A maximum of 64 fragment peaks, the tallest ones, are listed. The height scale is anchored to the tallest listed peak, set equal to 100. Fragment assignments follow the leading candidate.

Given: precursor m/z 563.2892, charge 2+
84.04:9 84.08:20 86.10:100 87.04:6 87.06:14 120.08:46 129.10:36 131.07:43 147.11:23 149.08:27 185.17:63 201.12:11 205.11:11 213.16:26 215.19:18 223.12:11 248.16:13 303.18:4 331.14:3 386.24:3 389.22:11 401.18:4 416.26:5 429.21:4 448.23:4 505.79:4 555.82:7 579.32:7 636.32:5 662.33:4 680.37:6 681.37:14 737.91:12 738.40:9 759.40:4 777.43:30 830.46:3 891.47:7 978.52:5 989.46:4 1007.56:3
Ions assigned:
* 86.10 = L/I immonium
* 120.08 = F immonium
* 777.43 = y6
* 87.06 = N immonium
* 389.22 = y6^2+
* 84.04 = Q-NH3 immonium
* 891.47 = y7
* 579.32 = y4
* 680.37 = y5
* 978.52 = y8
* 416.26 = y3
* 303.18 = y2
* 759.40 = y6-H2O
* 331.14 = b3-H2O
Best match: FSNPTYIQR
How sure: very high, 99%
Chemical formula: C51H76N14O15 | Precursor mass error: +2.1 ppm | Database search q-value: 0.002 | Protein: ATP-dependent RNA helicase DRS1, putative (PF3D7_1251500, A0A144A382) | Residues: 107-115 | Species: Plasmodium falciparum | Residues the ladder does not order: Q8-R9

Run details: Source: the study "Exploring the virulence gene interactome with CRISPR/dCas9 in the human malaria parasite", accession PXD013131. The sample is from Plasmodium falciparum 3D7. Sample details: strain: 3D7. Digested with trypsin. The mass spectrometer used was Q Exactive HF-X, with HCD as the fragmentation method.